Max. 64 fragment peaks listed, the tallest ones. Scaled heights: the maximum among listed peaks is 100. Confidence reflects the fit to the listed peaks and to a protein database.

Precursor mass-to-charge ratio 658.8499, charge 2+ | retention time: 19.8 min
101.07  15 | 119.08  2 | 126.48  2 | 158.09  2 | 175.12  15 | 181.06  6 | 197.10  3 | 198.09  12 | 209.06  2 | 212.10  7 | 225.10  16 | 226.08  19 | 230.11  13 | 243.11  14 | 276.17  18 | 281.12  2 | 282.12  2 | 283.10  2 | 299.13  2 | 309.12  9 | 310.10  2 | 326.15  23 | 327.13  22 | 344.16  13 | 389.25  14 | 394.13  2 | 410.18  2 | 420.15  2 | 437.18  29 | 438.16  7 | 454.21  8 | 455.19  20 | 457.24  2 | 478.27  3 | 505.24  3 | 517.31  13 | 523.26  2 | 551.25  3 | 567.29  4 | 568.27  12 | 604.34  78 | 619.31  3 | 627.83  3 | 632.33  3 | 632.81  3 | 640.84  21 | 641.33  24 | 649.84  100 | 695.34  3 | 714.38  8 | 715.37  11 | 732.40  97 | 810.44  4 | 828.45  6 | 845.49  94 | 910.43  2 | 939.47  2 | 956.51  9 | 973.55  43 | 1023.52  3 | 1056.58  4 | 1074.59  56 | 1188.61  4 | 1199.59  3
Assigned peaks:
y(1)	175.12
y(2)	276.17
y(3)	389.25
y(4)	517.31
y(5)	604.34
y(6)	732.40
y(7)	845.49
y(8)	973.55
y(9)	1074.59
b(2)	243.11
b(3)	344.16
y(1)-NH3	158.09
y(6)-H2O	714.38
y(6)-NH3	715.37
y(7)-NH3	828.45
y(8)-NH3	956.51
y(8)-H2O++	478.27
y(9)-H2O	1056.58
b(2)-H2O	225.10
b(2)-NH3	226.08
b(3)-H2O	326.15
b(3)-NH3	327.13
b(4)-H2O	454.21
b(4)-NH3	455.19
b(5)-H2O	567.29
b(5)-NH3	568.27
b(6)-H2O	695.34
b(8)-H2O	910.43
b(9)-H2O	1023.52
a(1)	101.07
precursor-H2O++	649.84
TQ-H2O internal	212.10
TQ internal	230.11
NTQL internal	457.24
Best match: QNTQLQSQLTR - 99%
Calculated monoisotopic mass: 1315.6844 Da
Mass error: +0.6 ppm
Backbone bonds with an ion: 9 of 10
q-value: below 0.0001
Protein: M protein repeat protein (SMACR_04017, A0A8S8ZKF5)
Taxon: Sordaria macrospora
Observed mass: 1315.685 Da
Stretches of unproven order: Q1-N2

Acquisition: Species of origin: Sordaria macrospora. The sample: strain: R19027 (wild type); genotype: wild type; genome: PRJNA391581; material: mycelium; time: 7 days; medium: BMM liquid medium; method: trypsin digestion, pH 8. Proteolysis was carried out with trypsin.